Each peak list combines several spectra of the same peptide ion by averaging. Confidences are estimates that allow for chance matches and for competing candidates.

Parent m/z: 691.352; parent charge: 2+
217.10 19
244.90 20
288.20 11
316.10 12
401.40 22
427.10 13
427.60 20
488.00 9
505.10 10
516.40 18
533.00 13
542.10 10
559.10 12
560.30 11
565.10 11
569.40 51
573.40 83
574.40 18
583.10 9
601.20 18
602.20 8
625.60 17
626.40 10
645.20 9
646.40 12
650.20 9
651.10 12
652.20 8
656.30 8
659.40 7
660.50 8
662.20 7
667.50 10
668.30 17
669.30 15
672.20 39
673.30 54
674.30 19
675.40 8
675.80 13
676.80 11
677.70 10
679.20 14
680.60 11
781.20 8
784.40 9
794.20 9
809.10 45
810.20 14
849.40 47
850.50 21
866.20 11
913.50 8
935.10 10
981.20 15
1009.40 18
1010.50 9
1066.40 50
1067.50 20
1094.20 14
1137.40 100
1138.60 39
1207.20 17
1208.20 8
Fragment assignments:
* 401.40 = y3 +ILR
* 516.40 = y4 +D
* 573.40 = y5 +G
* 849.40 = y7 +YL
* 1009.40 = y8 +C[+57.0215]
* 1066.40 = y9 +G
* 1137.40 = y10 +A
* 569.40 = y10^2
* 244.90 = b2 +MI
* 316.10 = b3 +A
* 533.00 = b5 +GC[+57.0215]
* 809.10 = b7 +YL
* 866.20 = b8 +G
* 981.20 = b9 +D
* 1094.20 = b10 +I
* 217.10 = a2
* 781.20 = a7
* 288.20 = y2 or a3
* 505.10 = a5 or y8^2
* 574.40 = y5 isotope
* 810.20 = b7 isotope
* 850.50 = y7 isotope
* 1010.50 = y8 isotope
* 1067.50 = y9 isotope
* 1138.60 = y10 isotope
First choice: MIAGC[+57.0215]YLGDILR (firm, 99%)
Chemical formula: C60H100N16O17S2 | Calculated monoisotopic mass: 1380.6894 Da | Explained intensity: 57% | Cleavages seen: 8 of 11 | Protein: Hexokinase-1 (hxk1, Q09756) | Protein's organism: Schizosaccharomyces pombe | Residues the ladder does not order: M1-I2, Y6-L7, L11-R12

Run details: Source species: Schizosaccharomyces pombe. Fragmentation was carried out by CID. Fragment tolerance: 0.5 m/z.